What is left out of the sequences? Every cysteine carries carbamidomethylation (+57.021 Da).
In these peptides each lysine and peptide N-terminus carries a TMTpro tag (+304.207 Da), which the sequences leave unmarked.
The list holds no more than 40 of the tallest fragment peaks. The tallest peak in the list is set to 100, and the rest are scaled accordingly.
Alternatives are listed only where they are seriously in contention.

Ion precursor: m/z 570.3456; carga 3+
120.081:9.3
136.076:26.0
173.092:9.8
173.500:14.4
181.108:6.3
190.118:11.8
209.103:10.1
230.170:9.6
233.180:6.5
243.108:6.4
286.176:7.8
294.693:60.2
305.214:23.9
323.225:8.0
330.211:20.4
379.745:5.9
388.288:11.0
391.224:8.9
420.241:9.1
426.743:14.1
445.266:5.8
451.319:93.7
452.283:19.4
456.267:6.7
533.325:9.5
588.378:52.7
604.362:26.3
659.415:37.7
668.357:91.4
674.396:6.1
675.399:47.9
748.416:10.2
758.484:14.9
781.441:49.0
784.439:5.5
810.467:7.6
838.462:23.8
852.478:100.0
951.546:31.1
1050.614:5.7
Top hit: FTDLAVVAHK
Est. probability: 0.99
PTMs: only the fixed ones; Molecular formula: C67[13C]14H131N15[15N]4O20; Calculated monoisotopic mass: 1708.0169 Da; Intensity explained: 69%; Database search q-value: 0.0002; Source protein: Inward rectifier potassium channel 13 (Kcnj13, O70617); Taxon: Rattus norvegicus; Measured neutral mass: 1708.015 Da; Order taken from the database: T2-D3
Assigned peaks: Imm-F = 120.081, internal-AH-CO = 181.108, internal-AH = 209.103, y2-NH3++ = 286.176, y2++ = 294.693, intact tag = 305.214, y3++ = 330.211, y4++ = 379.745, y1 = 451.319, b1 = 452.283, y2 = 588.378, y3 = 659.415, b3 = 668.357, y4 = 758.484, b4 = 781.441, b5 = 852.478, b6 = 951.546, b7 = 1050.614

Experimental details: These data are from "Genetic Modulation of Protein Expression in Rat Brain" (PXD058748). The sample analysed here came from Rattus norvegicus. The sample: material: whole brain. Protein cleavage by trypsin. The spectra come from Orbitrap Fusion, and fragmentation was by HCD.